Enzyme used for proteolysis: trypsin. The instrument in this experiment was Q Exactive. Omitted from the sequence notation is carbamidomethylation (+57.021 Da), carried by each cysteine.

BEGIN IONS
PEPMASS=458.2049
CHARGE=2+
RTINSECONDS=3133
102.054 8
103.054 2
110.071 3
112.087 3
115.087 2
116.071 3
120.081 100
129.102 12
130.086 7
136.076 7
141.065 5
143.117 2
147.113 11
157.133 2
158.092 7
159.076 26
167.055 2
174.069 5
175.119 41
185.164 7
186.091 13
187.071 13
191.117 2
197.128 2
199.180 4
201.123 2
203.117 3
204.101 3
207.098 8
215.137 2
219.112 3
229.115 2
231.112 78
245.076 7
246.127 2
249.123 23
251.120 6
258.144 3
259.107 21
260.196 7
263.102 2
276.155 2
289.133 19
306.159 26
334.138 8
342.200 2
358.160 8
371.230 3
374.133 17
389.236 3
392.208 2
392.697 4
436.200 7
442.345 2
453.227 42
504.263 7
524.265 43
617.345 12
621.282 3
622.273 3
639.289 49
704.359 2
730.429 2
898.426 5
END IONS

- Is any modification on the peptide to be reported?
  No, none.

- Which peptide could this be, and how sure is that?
  EFDAFMR [99%]

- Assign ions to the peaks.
  immonium F	120.081
y5	639.289
y4	524.265
y3	453.227
y1	175.119
y2	306.159
a2	249.123
b2-H2O	259.107
y2-NH3	289.133
b3-H2O	374.133
a1	102.054
internal FDA	334.138
y3-NH3	436.200
y1-NH3	158.092
internal AF	219.112
immonium R-NH3	112.087
y5-H2O	621.282
internal AF-CO	191.117
internal FD	263.102
Probably mixed in: DALIDEIK, charge 2, m/z 458.75; its peaks: y1 147.113, b2 187.071, y2 260.196, y3 389.236, y4 504.263, y5 617.345, y6 730.429